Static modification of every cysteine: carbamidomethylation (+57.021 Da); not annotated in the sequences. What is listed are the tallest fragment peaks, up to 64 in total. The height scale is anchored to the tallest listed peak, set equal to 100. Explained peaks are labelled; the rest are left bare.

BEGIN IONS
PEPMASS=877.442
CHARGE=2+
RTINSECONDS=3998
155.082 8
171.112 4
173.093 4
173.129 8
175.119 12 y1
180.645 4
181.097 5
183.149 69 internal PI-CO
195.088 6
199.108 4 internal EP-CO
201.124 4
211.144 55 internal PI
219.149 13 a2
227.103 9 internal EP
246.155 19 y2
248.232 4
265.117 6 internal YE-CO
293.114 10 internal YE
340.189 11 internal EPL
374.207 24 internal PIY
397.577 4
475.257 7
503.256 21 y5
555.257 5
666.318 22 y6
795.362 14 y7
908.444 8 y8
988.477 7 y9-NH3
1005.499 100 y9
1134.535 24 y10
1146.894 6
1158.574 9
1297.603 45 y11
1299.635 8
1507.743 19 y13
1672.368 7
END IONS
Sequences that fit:
  FVPIYEPLEYGAEAR [very strong]
Mods: none | Cleavages seen: 10 of 14 | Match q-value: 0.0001 | From protein: Next to BRCA1 gene 1 protein (MMYC01_202256, A0A175WAK3) | Protein positions: 433-447 | Protein's organism: Madurella mycetomatis | Measured neutral mass: 1752.869 Da | Order not fixed by the main ion series: F1-V2, P3-I4, G11-E13

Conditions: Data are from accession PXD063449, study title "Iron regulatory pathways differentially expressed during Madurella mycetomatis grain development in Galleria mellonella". The biological material was derived from Madurella mycetomatis. Mycelia grown 7 days in iron-deplete medium, ground in liquid nitrogen, SDS lysis, FASP tryptic digest; 250 ng peptides on Dionex RSLCnano with Q Exactive, 2 h 13 min gradient, Top15 DDA; Proteome Discoverer search. The sample was digested using trypsin. Mass spectrometer: Q Exactive. Fragmentation method: HCD.